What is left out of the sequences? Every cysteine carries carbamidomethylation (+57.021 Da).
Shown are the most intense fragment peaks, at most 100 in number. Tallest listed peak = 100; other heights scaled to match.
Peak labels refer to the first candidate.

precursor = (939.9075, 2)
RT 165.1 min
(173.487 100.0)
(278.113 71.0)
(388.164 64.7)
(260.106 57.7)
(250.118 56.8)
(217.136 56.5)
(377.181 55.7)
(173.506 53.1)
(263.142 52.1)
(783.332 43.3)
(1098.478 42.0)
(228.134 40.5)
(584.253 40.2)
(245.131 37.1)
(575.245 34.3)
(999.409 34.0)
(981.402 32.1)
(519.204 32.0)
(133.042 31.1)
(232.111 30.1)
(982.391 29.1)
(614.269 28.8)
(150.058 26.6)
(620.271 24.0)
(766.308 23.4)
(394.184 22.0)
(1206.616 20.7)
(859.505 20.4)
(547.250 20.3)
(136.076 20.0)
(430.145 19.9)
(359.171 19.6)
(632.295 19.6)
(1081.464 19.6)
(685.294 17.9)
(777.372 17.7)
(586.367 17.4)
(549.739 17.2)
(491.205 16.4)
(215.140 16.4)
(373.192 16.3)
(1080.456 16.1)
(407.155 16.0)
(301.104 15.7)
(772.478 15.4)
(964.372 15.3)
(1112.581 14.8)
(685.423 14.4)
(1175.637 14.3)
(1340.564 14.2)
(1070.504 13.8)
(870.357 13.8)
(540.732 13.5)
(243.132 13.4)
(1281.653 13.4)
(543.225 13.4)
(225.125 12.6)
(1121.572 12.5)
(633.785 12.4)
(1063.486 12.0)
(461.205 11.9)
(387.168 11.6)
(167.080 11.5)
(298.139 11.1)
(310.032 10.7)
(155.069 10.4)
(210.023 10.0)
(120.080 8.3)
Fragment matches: {"150.058": "y_1", "263.142": "y_2", "394.184": "y_3", "278.113": "b_2", "377.181": "b_3", "620.271": "b_5", "783.332": "b_6", "870.357": "b_7", "999.409": "b_8", "1098.478": "b_9", "245.131": "y_2-H2O", "260.106": "b_2-H2O", "359.171": "b_3-H2O", "766.308": "b_6-NH3", "981.402": "b_8-H2O", "982.391": "b_8-NH3", "1080.456": "b_9-H2O", "1081.464": "b_9-NH3", "1340.564": "b_11-NH3", "250.118": "a_2", "373.192": "QML internal", "388.164": "CVQ internal", "407.155": "DQY internal", "519.204": "CVQM internal", "133.042": "immonium C(cam)", "136.076": "immonium Y"}
Call: NYVDQYSEVCVQMLM, probability 99%
Formula: C80H123N19O27S3
Theoretical neutral mass: 1877.7998 Da
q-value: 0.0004
From protein: Prosaposin (Psap, Q61207)
Protein positions: 242-256
Measured neutral mass: 1877.800 Da
Order not shown by the fragments: N1-Y2, D4-Q5, C10-Q12

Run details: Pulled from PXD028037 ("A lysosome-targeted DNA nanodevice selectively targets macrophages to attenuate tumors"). Species sampled: Mus musculus. The digesting enzyme was trypsin. Acquired on Orbitrap Fusion Lumos with HCD.